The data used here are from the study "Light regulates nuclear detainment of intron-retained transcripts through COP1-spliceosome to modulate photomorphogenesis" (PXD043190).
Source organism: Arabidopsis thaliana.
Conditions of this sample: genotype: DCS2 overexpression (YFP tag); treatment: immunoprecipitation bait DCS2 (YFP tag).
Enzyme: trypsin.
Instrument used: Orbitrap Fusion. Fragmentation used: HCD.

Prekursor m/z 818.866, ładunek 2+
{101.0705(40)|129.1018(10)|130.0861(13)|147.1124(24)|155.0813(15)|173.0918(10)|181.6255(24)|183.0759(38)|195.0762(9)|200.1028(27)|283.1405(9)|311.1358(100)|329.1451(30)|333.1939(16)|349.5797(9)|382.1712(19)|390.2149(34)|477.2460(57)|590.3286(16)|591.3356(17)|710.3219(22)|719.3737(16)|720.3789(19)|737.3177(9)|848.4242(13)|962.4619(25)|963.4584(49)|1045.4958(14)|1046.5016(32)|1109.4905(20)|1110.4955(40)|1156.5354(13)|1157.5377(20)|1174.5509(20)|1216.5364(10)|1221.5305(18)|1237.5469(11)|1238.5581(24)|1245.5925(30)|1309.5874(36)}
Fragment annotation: 147.11 = y_1 +K, 333.19 = y_2 +W, 390.21 = y_3 +G, 477.25 = y_4 +S, 590.33 = y_5 +L, 719.37 = y_6 +E, 848.42 = y_7 +E, 962.46 = y_8 +N, 1109.49 = y_9 +M[Oxidation], 1237.55 = y_10 +Q, 329.15 = b_3 +EAQ, 129.10 = y_1-H2O, 130.09 = y_1-NH3, 1045.50 = y_9-CH4SO, 710.32 = y_12-NH3(2+), 183.08 = b_2-H2O, 311.14 = b_3-H2O, 382.17 = b_4-H2O, 173.09 = a_2, 200.10 = internal AQ, 101.07 = imm Q
Hits:
1) EAQAQM[Oxidation]NEELSGWK [99%]
Modifications: oxidation on M6 | Bond coverage: 11 of 13 | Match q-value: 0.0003